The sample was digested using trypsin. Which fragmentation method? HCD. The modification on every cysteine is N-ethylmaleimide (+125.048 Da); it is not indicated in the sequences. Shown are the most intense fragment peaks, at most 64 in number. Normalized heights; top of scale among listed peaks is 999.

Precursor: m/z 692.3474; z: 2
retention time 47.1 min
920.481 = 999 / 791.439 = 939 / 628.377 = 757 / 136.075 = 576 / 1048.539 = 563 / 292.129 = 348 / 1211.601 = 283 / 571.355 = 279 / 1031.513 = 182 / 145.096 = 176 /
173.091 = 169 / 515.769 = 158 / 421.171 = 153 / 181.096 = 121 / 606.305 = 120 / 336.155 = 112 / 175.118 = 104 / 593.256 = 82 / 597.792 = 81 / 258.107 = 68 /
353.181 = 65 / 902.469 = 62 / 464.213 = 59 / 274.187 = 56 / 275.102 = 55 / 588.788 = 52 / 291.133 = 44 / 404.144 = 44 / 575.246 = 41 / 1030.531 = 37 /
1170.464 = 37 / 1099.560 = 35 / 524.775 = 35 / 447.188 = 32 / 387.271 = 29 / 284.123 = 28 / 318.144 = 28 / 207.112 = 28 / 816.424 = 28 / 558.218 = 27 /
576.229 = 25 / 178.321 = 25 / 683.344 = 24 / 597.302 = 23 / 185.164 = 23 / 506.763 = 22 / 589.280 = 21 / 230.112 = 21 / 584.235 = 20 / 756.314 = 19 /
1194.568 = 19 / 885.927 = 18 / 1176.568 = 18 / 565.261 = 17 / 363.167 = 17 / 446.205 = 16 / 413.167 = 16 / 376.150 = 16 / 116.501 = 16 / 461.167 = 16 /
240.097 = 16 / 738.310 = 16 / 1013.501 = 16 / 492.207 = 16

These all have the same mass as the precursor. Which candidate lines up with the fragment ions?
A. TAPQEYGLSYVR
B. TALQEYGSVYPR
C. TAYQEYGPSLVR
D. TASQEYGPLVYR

C
How many b and y ions match? 5 for A, 4 for B, 16 for C and 4 for D.

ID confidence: very strong, 99%
Annotation: 136.08: immonium Y | 145.10: a2 | 173.09: b2 | 175.12: y1 | 230.11: internal QE-CO | 240.10: internal QE-H2O | 258.11: internal QE | 274.19: y2 | 292.13: internal YQ | 318.14: b3-H2O | 336.16: b3 | 363.17: internal AYQ | 387.27: y3 | 421.17: internal YQE | 446.21: b4-H2O | 447.19: b4-NH3 | 464.21: b4 | 492.21: internal AYQE | 515.77: y9-H2O++ | 524.78: y9++ | 565.26: a5 | 571.36: y5 | 575.25: b5-H2O | 576.23: b5-NH3 | 584.24: internal YQEY | 593.26: b5 | 597.30: y10-H2O++ | 597.79: y10-NH3++ | 606.31: y10++ | 628.38: y6 | 683.34: precursor-H2O++ | 738.31: b6-H2O | 756.31: b6 | 791.44: y7 | 902.47: y8-H2O | 920.48: y8 | 1030.53: y9-H2O | 1031.51: y9-NH3 | 1048.54: y9 | 1194.57: y10-NH3 | 1211.60: y10